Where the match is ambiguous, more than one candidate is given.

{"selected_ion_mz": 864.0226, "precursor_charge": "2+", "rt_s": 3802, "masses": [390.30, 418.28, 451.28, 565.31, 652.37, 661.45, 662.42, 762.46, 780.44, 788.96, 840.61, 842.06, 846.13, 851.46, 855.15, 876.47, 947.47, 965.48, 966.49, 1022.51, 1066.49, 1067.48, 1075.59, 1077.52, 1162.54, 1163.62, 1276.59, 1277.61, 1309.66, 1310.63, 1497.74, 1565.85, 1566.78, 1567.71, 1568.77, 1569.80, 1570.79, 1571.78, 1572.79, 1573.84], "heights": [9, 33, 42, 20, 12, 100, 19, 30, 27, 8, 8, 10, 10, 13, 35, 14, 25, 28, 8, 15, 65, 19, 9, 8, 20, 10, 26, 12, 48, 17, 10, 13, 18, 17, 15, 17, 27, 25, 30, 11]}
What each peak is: y1 451.28 | y3 661.45 | y4 762.46 | y5 876.47 | y7 1075.59 | y8 1162.54 | y9 1309.66 | b1 418.28 | b2 565.31 | b3 652.37 | b4 780.44 | b5 851.46 | b6 965.48 | b7 1066.49 | b8 1163.62 | b9 1276.59 | a1 390.30 | y6 or b6-18 947.47 | prec-18^2+ 855.15 | y3 isotope 662.42 | b6 isotope 966.49 | b7 isotope 1067.48 | b9 isotope 1277.61 | y9 isotope 1310.63
Ranking: {"(tmtpro)-IFSQANTPLK(tmtpro)": "confident, 99%"}
Modifications: a TMTpro tag on the N-terminus and a TMTpro tag on K10
Molecular formula: C67[13C]14H133N15[15N]4O21
Protein match: Long-chain-fatty-acid--CoA ligase 6 (ACSL6, Q9UKU0)
Residues: 377-386
Organism: Homo sapiens
Neutral mass: 1726.031 Da

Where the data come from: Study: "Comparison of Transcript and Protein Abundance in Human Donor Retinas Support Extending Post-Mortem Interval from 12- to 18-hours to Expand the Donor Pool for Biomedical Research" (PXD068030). The biological material was derived from Homo sapiens. Sample conditions: material: retina (macular punch inferior to fovea); mixed in multiplex: post-mortem interval 12 h and 18 h, 7 donors; fraction: high pH fraction 35% acetonitrile. For digestion, trypsin was used. Instrument: Orbitrap Eclipse; fragmentation: CID. Fragments were measured at unit resolution, so match them within 0.5 m/z.